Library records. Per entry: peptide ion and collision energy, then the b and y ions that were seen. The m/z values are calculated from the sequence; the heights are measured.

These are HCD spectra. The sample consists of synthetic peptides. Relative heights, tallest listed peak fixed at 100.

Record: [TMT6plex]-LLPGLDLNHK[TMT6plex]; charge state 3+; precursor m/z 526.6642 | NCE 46
```text
456.338; 100 b2+,
343.254; 94 b1+,
376.276; 75 y1+,
610.413; 48 b4+,
513.335; 29 y2+,
257.171; 26 y2++,
838.524; 26 b6+,
627.378; 12 y3+,
723.497; 5 b5+,
314.192; 4 y3++,
553.391; 4 b3+,
740.462; 3 y4+,
855.489; 2 y5+,
561.827; 1 y8++,
1065.651; 1 b8+
```

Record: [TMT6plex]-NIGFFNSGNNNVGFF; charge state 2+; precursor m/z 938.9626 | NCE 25
```text
661.387; 100 b4+,
808.456; 96 b5+,
922.498; 96 b6+,
457.297; 46 b2+,
313.155; 43 y2+,
1009.530; 43 b7+,
1408.681; 43 b11+,
1507.749; 39 b12+,
1180.595; 32 b9+,
1294.638; 32 b10+,
166.086; 29 y1+,
514.319; 25 b3+,
344.213; 21 b1+,
469.245; 21 y4+,
1066.552; 21 b8+,
1564.771; 21 b13+,
370.176; 18 y3+,
583.287; 11 y5+,
697.330; 7 y6+,
1069.470; 7 y10+,
955.427; 4 y9+,
1216.538; 4 y11+
```

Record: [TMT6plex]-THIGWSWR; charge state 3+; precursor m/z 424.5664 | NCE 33
```text
468.277; 100 b2+,
691.331; 60 y5+,
234.642; 25 b2++,
331.218; 24 b1+,
448.230; 22 y3+,
175.119; 18 y1+,
634.310; 15 y4+,
319.695; 8 b4++,
361.198; 5 y2+,
804.415; 5 y6+,
638.382; 4 b4+,
291.184; 3 b3++,
456.250; 2 b6++,
581.361; 2 b3+,
317.658; 1 y4++,
402.711; 1 y6++,
412.734; 1 b5++
```

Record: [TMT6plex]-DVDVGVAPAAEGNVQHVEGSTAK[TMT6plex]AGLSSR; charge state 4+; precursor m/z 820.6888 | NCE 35
```text
885.488; 100 b7+,
715.382; 93 b5+,
814.451; 78 b6+,
1198.130; 52 y22++,
814.950; 41 y14++,
799.089; 33 y22+++,
1014.045; 33 y18++,
696.886; 30 y12++,
559.292; 26 b3+,
746.420; 26 y13++,
878.979; 26 y15++,
1078.567; 26 y19++,
632.365; 19 y11++,
1114.085; 19 y20++,
175.119; 15 y1+,
658.361; 15 b4+,
822.768; 15 y23+++,
928.513; 15 y16++,
1149.604; 11 y21++,
1233.649; 11 y23++,
590.326; 7 y6+,
657.359; 7 y17+++,
719.380; 7 y19+++,
743.059; 7 y20+++,
985.534; 7 y17++,
1053.578; 7 b9+,
1124.615; 7 b10+,
1263.722; 7 y11+,
345.197; 4 b1+,
444.266; 4 b2+,
543.635; 4 y14+++,
676.366; 4 y18+++,
944.492; 4 b17++
```

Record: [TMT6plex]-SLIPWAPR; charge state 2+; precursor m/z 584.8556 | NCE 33
```text
543.370; 100 b3+,
626.341; 63 y5+,
430.286; 38 b2+,
897.540; 28 b6+,
317.202; 19 b1+,
175.119; 17 y1+,
272.172; 16 y2+,
826.502; 16 b5+,
739.425; 13 y6+,
852.509; 13 y7+,
343.209; 4 y3+,
529.288; 3 y4+,
640.423; 3 b4+,
994.592; 3 b7+
```

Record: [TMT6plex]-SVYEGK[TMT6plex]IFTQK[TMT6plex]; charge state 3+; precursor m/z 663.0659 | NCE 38
```text
561.832; 100 b6++,
640.411; 100 y7++,
317.202; 83 b1+,
376.276; 83 y1+,
605.382; 83 y3+,
752.450; 83 y4+,
416.271; 67 b2+,
618.374; 67 b7++,
504.334; 50 y2+,
691.908; 50 b8++,
708.377; 50 b4+,
786.464; 50 y9++,
579.334; 33 b3+,
704.932; 33 y8++,
806.461; 33 b10++,
835.998; 33 y10++,
865.534; 33 y5+,
742.432; 17 b9++
```

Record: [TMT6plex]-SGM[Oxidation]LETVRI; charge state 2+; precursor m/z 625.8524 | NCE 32
```text
560.305; 100 b8++,
488.319; 84 y4+,
763.386; 54 b5+,
317.202; 34 b1+,
864.433; 31 b6+,
634.343; 26 b4+,
521.259; 22 b3+,
963.502; 22 b7+,
387.271; 21 y3+,
288.203; 17 y2+,
730.446; 13 y6+,
374.224; 11 b2+,
132.102; 10 y1+
```

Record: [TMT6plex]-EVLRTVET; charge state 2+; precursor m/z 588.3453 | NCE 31
```text
528.816; 100 b7++,
364.237; 22 b4++,
359.213; 15 b1+,
571.365; 15 b3+,
458.281; 14 b2+,
817.478; 14 y7+,
464.295; 13 b6++,
414.761; 12 b5++,
718.409; 5 y6+,
120.066; 4 y1+,
249.108; 4 y2+,
605.325; 3 y5+,
927.582; 1 b6+,
1056.625; 1 b7+
```

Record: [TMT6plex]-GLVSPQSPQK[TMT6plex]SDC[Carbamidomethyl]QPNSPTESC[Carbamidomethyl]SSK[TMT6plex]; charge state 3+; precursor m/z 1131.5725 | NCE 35
```text
586.376; 100 b4+,
1124.546; 92 y8+,
499.344; 88 b3+,
1422.673; 85 y11+,
400.276; 76 b2+,
841.978; 68 b12++,
797.402; 53 y5+,
986.022; 47 b14++,
1211.578; 40 y9+,
898.520; 37 b7+,
376.276; 33 y1+,
287.192; 32 b1+,
811.488; 31 b6+,
550.340; 30 y3+,
710.370; 25 y4+,
463.308; 24 y2+,
740.948; 23 b10++,
926.445; 22 y6+,
1248.099; 20 y18++,
1091.570; 19 b16++,
1325.620; 15 y10+,
921.993; 14 b13++,
1710.762; 14 y13+,
1135.086; 12 b17++,
1291.615; 12 y19++,
1027.493; 11 y7+,
711.840; 9 y11++,
784.464; 8 b11++,
1682.948; 8 b12+,
562.776; 5 y8++,
1480.889; 5 b10+,
1550.732; 5 y12+,
1912.821; 5 y15+,
1497.221; 4 y23++,
1825.789; 4 y14+,
1971.037; 4 b14+,
1298.657; 3 b20++,
683.429; 2 b5+,
1034.548; 2 b15++,
1234.136; 2 b19++
```

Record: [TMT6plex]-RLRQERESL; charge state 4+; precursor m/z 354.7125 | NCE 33
```text
132.102; 100 y1+,
304.857; 86 b5+++,
456.782; 68 b5++,
193.639; 64 b1++,
399.905; 50 b7+++,
459.244; 45 y7++,
328.232; 41 b3++,
356.891; 41 b6+++,
219.134; 36 y2+,
428.916; 36 b8+++,
515.786; 32 y8++,
219.157; 27 b3+++,
261.843; 18 b4+++,
761.379; 14 y6+
```

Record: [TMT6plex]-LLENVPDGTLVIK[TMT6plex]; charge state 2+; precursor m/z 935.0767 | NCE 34
```text
1071.661; 100 y8+,
798.492; 90 b5+,
376.276; 80 y1+,
699.424; 72 b4+,
859.581; 55 y6+,
343.254; 46 b1+,
489.360; 41 y2+,
456.338; 33 b2+,
1010.572; 30 b7+,
585.381; 24 b3+,
588.428; 17 y3+,
1281.725; 12 b10+,
1170.729; 11 y9+,
1284.772; 10 y10+,
1526.899; 9 y12+,
1380.794; 8 b11+,
1168.641; 7 b9+
```

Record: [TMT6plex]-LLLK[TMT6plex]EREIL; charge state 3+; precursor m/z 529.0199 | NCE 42
```text
463.844; 100 b4++,
456.338; 67 b2+,
343.254; 63 b1+,
528.365; 63 b5++,
621.903; 40 y8++,
530.330; 29 y4+,
565.361; 23 y7++,
132.102; 21 y1+,
569.422; 21 b3+,
508.819; 13 y6++,
245.186; 10 y2+,
1016.630; 6 y6+,
1129.714; 6 y7+,
1242.798; 6 y8+,
606.416; 2 b6++,
670.937; 2 b7++
```